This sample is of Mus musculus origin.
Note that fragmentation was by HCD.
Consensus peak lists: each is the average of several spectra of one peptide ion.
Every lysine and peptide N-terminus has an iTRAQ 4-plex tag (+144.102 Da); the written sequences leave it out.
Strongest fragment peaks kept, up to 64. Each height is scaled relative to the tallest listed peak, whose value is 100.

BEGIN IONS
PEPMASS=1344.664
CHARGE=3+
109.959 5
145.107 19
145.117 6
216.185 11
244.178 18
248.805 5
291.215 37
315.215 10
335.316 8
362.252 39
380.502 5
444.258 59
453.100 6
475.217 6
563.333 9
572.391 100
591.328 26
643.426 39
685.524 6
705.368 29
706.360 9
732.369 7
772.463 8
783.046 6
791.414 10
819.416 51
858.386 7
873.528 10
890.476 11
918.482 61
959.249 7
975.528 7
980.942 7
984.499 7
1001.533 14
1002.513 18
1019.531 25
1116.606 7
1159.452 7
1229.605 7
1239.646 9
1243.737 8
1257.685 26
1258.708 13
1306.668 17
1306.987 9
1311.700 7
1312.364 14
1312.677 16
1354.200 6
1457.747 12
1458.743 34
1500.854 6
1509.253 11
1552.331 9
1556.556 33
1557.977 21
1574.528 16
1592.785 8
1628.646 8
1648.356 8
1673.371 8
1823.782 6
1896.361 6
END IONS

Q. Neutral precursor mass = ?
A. Using (m/z − 1.00728) × 3, the mass is 4030.970 Da.

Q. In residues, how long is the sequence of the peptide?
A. The peptide has 33 residues.

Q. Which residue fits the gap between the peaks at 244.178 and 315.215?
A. The match is alanine (A): gap 71.037, residue mass 71.037.

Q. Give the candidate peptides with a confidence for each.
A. VAEFNNVTPLSEEEVTSVKDMS(+79.97)PSAETEAPLAK
Assignment confidence: 0.95

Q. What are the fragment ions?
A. 291.215 is y1 | 362.252 is y2 | 572.391 is y4 | 643.426 is y5 | 772.463 is y6 | 873.528 is y7 | 1257.685 is y11 | 1229.605 is y20++ | 244.178 is b1 | 315.215 is b2 | 444.258 is b3 | 591.328 is b4 | 705.368 is b5 | 819.416 is b6 | 918.482 is b7 | 1019.531 is b8 | 1457.747 is y13-H3PO4 | 1002.513 is b8-NH3 | 216.185 is a1 | 563.333 is a4 | 791.414 is a6 | 890.476 is a7 | 145.107 is whole tag | 706.360 is b5 iso1 | 1258.708 is y11 iso1

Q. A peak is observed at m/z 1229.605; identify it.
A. m/z 1229.605 is due to y20++, that is, the last 20 residues (EVTSVKDMSPSAETEAPLAK), charge 2+.

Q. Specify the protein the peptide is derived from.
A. Microtubule-associated protein 4 (Map4, P27546), residues 496 to 528.